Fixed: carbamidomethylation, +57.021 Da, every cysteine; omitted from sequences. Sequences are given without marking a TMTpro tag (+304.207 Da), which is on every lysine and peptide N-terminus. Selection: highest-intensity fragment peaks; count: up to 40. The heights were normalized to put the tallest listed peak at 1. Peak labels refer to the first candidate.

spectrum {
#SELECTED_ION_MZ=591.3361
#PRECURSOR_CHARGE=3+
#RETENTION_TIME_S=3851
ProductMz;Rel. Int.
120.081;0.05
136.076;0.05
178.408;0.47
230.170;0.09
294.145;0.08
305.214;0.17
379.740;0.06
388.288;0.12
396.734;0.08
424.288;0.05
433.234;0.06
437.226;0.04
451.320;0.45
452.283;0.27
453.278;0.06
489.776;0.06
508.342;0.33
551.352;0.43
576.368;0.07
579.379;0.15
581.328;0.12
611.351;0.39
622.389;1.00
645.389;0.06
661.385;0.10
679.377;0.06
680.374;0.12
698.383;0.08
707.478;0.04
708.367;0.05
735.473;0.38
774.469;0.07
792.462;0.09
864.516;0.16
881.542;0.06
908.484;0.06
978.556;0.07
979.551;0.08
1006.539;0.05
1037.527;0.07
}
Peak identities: 120.08 is imm F | 305.21 is cleaved tag | 424.29 is a1 | 451.32 is y1 | 452.28 is b1 | 551.35 is b2 | 611.35 is y2 | 622.39 is b3 | 680.37 is y3-H2O | 698.38 is y3 | 707.48 is a4 | 735.47 is b4 | 864.52 is b5 | 908.48 is y5 | 1037.53 is y6
Best candidate: FVALEN(-17.03)ISCK
Reliability: about even

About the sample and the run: Species: Homo sapiens. The sample: strain: HCT116; material: cell lysate; extract: soluble fraction after 48-58 °C heat gradient; multiplexed treatments: water control, O-acetyl-ADP-ribose, ADP-ribose, nicotinamide, NAD, AMP (1 mM each). Proteolysis: trypsin. For these measurements the instrument was Orbitrap Fusion Lumos and fragmentation was done by HCD.